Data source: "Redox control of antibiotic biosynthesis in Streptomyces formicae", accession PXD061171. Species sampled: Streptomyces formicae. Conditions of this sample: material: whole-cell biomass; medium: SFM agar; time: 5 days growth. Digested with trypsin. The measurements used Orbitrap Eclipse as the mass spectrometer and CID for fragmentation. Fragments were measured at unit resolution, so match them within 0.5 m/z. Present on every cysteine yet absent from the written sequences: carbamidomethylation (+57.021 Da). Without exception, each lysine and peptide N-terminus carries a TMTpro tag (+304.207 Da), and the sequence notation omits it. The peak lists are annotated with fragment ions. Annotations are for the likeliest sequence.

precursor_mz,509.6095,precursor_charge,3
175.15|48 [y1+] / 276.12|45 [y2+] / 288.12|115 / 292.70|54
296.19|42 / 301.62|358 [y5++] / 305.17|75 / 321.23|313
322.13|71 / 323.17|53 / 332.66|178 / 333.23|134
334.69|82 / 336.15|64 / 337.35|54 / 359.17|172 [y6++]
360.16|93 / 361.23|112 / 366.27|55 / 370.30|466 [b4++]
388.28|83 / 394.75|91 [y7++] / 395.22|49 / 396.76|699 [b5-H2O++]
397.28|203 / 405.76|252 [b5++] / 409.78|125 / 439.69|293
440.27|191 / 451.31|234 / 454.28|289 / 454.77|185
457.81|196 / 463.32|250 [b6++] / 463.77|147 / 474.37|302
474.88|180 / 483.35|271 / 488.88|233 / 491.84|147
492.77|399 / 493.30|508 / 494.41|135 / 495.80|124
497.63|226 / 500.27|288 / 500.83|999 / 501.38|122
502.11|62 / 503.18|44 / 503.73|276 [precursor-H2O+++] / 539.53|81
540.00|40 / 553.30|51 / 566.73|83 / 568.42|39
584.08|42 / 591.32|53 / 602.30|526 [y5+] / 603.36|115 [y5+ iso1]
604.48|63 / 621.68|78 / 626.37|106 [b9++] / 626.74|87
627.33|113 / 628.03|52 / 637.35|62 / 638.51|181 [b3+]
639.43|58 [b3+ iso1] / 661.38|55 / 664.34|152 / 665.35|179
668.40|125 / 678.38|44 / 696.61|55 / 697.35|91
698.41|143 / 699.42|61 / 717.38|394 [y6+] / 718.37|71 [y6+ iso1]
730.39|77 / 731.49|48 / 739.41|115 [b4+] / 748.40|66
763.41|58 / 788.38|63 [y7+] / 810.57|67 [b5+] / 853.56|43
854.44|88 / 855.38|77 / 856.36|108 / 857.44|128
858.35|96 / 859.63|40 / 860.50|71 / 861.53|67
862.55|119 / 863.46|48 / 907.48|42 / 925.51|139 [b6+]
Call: VAYTADPTQTR - 99%
Mods: only the fixed ones
Monoisotopic mass: 1525.8061 Da
Precursor error: +0.4 ppm
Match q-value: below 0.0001
Protein: Aminopeptidase N (KY5_1178, A0A291Q3X4)
Residues: 141-151
Stretches of unproven order: V1-Y3, P7-Q9